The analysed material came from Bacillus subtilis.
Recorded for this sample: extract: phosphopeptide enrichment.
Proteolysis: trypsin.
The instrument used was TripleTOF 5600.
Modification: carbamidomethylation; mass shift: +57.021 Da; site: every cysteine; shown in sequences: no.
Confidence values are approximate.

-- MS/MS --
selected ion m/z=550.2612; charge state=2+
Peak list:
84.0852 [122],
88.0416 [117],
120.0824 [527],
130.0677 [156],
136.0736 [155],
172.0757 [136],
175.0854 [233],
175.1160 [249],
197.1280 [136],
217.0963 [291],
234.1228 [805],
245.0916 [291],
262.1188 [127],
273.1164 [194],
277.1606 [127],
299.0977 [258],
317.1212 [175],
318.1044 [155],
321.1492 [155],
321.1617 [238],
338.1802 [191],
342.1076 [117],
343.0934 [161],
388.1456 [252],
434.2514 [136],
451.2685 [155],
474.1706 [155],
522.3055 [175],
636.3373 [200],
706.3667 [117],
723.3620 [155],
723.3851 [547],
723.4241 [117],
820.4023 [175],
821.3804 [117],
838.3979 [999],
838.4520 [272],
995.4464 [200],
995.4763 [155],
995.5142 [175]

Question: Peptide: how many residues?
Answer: The peptide is 9 residues long.

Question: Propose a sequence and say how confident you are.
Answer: NFDSNALYR
Estimated probability: 99%

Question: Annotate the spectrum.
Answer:
ion	m/z
imm F	120.08
imm Y	136.07
y1	175.12
a2	234.12
b2-NH3	245.09
b2	262.12
internal-SNA	273.12
y2-NH3	321.16
y2	338.18
internal-DSNA	388.15
y3	451.27
y4	522.31
y5	636.34
y6	723.39
y7-H2O	820.40
y7-NH3	821.38
y7	838.40

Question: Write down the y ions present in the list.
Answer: y1, y2, y3, y4, y5, y6 and y7.

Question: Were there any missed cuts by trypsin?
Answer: No.

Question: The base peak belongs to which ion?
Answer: The peak at m/z 838.3979 is assigned to y7, which represents the last 7 residues (DSNALYR), charge 1+.

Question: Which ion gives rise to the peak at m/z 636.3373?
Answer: m/z 636.3373 represents y5, namely the last 5 residues (NALYR), charge 1+.